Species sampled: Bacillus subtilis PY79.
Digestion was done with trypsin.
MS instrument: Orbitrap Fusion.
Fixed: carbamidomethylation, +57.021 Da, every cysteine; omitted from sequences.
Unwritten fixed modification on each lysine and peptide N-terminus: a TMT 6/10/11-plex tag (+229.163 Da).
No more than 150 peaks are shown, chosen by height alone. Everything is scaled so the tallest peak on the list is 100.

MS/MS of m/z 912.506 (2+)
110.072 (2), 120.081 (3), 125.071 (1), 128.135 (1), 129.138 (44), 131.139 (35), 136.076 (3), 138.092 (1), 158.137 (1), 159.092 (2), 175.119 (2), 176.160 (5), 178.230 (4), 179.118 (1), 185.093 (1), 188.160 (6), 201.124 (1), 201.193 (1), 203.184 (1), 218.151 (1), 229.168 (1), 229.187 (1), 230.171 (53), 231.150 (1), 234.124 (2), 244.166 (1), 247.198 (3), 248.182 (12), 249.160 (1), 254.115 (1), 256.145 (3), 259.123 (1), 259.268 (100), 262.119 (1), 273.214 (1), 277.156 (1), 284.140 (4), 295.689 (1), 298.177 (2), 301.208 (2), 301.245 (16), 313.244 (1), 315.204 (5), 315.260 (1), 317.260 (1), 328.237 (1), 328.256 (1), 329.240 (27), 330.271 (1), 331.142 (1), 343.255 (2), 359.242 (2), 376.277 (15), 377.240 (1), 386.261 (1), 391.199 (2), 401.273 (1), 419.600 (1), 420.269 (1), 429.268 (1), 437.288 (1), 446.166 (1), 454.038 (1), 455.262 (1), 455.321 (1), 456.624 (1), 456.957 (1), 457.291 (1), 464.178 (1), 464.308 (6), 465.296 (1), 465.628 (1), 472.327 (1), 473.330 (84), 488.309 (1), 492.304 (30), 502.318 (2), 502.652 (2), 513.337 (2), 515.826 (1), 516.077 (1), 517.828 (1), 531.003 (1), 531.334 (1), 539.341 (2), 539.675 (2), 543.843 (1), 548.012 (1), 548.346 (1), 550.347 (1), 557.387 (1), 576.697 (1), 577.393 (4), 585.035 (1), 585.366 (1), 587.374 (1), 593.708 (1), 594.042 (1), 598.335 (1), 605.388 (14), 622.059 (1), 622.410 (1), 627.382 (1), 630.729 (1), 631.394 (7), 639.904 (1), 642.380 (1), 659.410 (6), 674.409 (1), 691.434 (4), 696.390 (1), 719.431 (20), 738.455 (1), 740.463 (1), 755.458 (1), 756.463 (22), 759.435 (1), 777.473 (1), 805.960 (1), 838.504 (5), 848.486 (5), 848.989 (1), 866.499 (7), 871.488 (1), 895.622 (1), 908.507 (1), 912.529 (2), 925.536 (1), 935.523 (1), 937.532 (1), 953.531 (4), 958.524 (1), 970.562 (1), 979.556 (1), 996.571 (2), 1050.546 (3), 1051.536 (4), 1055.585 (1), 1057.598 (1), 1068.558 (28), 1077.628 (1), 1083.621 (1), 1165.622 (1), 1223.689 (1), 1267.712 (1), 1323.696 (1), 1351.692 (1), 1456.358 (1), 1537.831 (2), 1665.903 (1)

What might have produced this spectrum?
#1 VYLNFSDPWPK (99%)

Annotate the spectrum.
imm(F) (120.081) | reporter ion (128.135) | reporter ion (129.138) | reporter ion (131.139) | imm(Y) (136.076) | imm(W) (159.092) | whole tag (230.171) | internal-NF-CO (234.124) | internal-YL-CO (249.160) | internal-PW-CO (256.145) | internal-NF (262.119) | internal-YL (277.156) | internal-PW (284.140) | a1 (301.245) | b1 (329.240) | y1 (376.277) | internal-YLN (391.199) | y2-H2O (455.321) | internal-NFSD (464.178) | a2 (464.308) | y2 (473.330) | b2 (492.304) | a3 (577.393) | b3-H2O (587.374) | b3 (605.388) | y3-NH3 (642.380) | y3 (659.410) | a4 (691.434) | b4 (719.431) | y4-H2O (738.455) | y4 (756.463) | a5 (838.504) | b5-H2O (848.486) | b5 (866.499) | y5 (871.488) | a6 (925.536) | b6-H2O (935.523) | b6 (953.531) | y6 (958.524) | b7-H2O (1050.546) | b7-NH3 (1051.536) | b7 (1068.558) | b8 (1165.622) | a9 (1323.696) | b9 (1351.692)

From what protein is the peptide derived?
tRNA (guanine-N(7)-)-methyltransferase (trmB, O34522), residues 112 to 122.

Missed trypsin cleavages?
There are none.

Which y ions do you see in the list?
y1, y2, y3, y4, y5 and y6.

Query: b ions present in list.
b1, b2, b3, b4, b5, b6, b7, b8 and b9.